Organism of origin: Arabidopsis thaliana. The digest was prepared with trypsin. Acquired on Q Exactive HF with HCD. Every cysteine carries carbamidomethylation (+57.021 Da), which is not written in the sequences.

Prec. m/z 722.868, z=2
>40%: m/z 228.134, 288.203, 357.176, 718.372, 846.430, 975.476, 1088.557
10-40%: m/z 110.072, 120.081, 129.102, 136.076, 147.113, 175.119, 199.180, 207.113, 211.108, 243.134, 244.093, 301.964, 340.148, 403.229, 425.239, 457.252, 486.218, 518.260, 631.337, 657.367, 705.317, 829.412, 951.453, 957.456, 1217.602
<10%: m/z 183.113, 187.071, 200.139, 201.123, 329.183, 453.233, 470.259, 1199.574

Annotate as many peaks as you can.
175.119 → y1 +R
288.203 → y2 +L
403.229 → y3 +D
518.260 → y4 +N[Deamidated]
631.337 → y5 +I
718.372 → y6 +S
846.430 → y7 +Q
975.476 → y8 +E
1088.557 → y9 +L
1217.602 → y10 +E
228.134 → b2 +IN
357.176 → b3 +E
470.259 → b4 +L
829.412 → y7-NH3
957.456 → y8-H2O
211.108 → b2-NH3
340.148 → b3-NH3
453.233 → b4-NH3
200.139 → a2
329.183 → a3
183.113 → SI-H2O internal
201.123 → SI internal
243.134 → EL internal
244.093 → NE internal
486.218 → NELE internal

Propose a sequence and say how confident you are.
INELEQSIN[Deamidated]DLR
Certainty: 99%

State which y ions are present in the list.
y1, y2, y3, y4, y5, y6, y7, y8, y9 and y10.

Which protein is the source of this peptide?
Heat shock factor-binding protein (HSBP, Q8GW48), residues 49 to 60; number of other genes with the same peptide: 3.

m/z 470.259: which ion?
That's b4 at m/z 470.259, in other words the first 4 residues (INEL), charge 1+.

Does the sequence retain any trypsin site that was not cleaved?
There are none.